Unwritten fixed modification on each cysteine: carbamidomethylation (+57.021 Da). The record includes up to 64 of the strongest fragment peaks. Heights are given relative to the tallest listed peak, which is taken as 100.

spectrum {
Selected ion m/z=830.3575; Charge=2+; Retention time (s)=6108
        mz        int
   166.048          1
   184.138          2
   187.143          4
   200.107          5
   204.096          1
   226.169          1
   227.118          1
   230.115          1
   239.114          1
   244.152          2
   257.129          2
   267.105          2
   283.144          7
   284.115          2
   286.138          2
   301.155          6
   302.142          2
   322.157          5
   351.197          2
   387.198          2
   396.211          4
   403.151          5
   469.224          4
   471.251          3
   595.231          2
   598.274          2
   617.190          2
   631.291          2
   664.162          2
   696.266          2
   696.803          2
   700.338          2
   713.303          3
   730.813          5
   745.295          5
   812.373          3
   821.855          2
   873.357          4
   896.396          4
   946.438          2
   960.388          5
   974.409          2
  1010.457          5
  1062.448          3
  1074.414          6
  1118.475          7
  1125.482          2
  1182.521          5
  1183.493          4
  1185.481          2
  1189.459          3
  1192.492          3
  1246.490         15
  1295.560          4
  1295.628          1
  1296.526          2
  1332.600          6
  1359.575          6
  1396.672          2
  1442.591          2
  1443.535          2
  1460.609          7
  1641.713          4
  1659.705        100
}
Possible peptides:
1. AQTLGDNSQM(ox)EFM(ox)R - 0.99
PTMs: oxidation on M10 and oxidation on M13
Chemical formula: C66H106N20O26S2
Error: -1.5 ppm
Cleavages seen: 11 of 13
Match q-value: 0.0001
Measured neutral mass: 1658.700 Da
Interpreted peaks: 322.16 [y2 +M(ox)R]; 469.22 [y3 +F]; 598.27 [y4 +E]; 745.30 [y5 +M(ox)]; 873.36 [y6 +Q]; 960.39 [y7 +S]; 1074.41 [y8 +N]; 1189.46 [y9 +D]; 595.23 [y9(2+)]; 1246.49 [y10 +G]; 1359.58 [y11 +L]; 1460.61 [y12 +T]; 730.81 [y12(2+)]; 301.16 [b3 +AQT]; 471.25 [b5 +LG]; 700.34 [b7 +DN]; 1062.45 [b10 +SQM(ox)]; 896.40 [y7-CH4SO]; 1295.56 [y11-CH4SO]; 1442.59 [y12-H2O]; 283.14 [b3-H2O]; 821.86 [precursor-NH3(2+)]; 1659.71 [precursor]; 286.14 [int(LGD)]

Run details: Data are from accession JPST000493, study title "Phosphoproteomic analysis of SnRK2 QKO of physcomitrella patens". Experimental condition: organism: Physcomitrella patens. Protease: trypsin. Analysis was carried out on TripleTOF 5600.